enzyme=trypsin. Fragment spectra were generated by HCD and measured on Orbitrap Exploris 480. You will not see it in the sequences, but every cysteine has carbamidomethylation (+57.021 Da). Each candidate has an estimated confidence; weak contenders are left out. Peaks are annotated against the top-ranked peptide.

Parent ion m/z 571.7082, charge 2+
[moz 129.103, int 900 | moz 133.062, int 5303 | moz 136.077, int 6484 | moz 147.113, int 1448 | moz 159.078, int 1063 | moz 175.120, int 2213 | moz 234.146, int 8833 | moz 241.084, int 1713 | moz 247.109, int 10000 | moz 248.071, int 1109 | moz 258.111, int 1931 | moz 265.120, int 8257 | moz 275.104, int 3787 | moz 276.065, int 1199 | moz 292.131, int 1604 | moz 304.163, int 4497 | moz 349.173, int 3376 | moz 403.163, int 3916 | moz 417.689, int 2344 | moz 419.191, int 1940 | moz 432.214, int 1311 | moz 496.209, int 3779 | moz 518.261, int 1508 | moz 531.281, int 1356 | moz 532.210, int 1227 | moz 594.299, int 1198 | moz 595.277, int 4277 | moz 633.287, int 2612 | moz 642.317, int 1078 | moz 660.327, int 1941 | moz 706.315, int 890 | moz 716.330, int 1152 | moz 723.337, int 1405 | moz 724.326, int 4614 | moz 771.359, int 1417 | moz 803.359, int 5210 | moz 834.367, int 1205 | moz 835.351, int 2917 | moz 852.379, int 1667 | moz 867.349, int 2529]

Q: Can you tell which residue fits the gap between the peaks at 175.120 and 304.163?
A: It works out to 129.043, which fits glutamate (E) (residue mass 129.043).

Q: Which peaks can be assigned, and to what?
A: 175.120 is y1 +R; 304.163 is y2 +E; 419.191 is y3 +D; 518.261 is y4 +V; 633.287 is y5 +D; 867.349 is y7 +SM[Oxidation]; 276.065 is b2 +DC; 716.330 is y6-CH4SO; 803.359 is y7-CH4SO; 248.071 is a2

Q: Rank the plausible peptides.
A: DCSM[Oxidation]DVDER (99%)

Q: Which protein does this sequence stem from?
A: Two-component response regulator-like APRR5 (APRR5, Q6LA42), residues 460 to 468; number of other genes with the same peptide: 2.

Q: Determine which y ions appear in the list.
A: y1, y2, y3, y4, y5 and y7.